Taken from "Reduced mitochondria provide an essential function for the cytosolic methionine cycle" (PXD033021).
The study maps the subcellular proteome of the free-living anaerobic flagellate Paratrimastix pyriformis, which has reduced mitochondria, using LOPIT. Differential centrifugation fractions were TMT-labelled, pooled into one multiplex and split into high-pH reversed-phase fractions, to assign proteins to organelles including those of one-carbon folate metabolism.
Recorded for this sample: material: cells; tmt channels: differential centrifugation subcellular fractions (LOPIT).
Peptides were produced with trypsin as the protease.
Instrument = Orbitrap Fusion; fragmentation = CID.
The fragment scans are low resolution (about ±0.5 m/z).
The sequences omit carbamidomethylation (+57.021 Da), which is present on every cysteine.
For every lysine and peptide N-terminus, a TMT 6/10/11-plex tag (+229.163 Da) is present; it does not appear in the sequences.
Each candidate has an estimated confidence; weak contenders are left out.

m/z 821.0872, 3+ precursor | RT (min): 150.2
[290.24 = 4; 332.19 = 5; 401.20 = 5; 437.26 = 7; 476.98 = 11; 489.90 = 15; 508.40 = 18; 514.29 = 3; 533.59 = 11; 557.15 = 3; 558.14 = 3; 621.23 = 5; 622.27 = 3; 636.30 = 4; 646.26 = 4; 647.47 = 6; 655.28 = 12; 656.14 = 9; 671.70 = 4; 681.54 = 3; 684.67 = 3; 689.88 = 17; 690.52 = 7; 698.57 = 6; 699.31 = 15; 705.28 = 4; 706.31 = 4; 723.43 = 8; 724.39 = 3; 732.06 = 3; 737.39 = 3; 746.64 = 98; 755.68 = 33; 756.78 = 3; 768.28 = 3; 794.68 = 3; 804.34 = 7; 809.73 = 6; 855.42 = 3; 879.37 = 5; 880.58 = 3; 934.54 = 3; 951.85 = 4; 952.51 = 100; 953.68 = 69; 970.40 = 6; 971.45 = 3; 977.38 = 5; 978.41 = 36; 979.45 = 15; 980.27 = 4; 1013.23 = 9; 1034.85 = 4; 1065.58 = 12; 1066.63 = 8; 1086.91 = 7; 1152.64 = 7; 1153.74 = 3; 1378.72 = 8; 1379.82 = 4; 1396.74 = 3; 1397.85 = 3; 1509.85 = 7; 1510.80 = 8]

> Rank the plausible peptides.
* SFASTVGVSDESLPSFIAFDR: 99%

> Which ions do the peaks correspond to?
952.51 is y8 | 746.64 is b13-18^2+ | 953.68 is y8 13C | 978.41 is b8 | 755.68 is b13^2+ | 508.40 is y4 | 689.88 is b12-18^2+ or y12-18^2+ | 979.45 is b8 13C | 489.90 is b8^2+ | 699.31 is y12^2+ or b12^2+ | 1065.58 is y9 or b9 | 655.28 is b11^2+ | 476.98 is y8^2+ | 533.59 is y9^2+ or b9^2+ | 1013.23 is b18^2+ | 1378.72 is b12-18 or y12-18 | 723.43 is b5 | 1510.80 is b13 13C | 1509.85 is b13 | 1152.64 is y10 | 437.26 is y3 | 621.23 is y5 | 879.37 is b7 | 290.24 is y2 | 1153.74 is y10 13C | 724.39 is b5 13C | 855.42 is y7 | 934.54 is y8-18

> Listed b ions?
b5, b7, b8, b11, b13 and b18.

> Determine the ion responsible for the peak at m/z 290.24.
What appears at m/z 290.24 is y2, namely the last 2 residues (DR), charge 1+.

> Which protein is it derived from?
Flagellar protofilament ribbon protein rib74 (PAPYR_6646, A0ABQ8UEV6), residues 67 to 87.

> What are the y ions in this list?
y2, y3, y4, y5, y7, y8 and y10.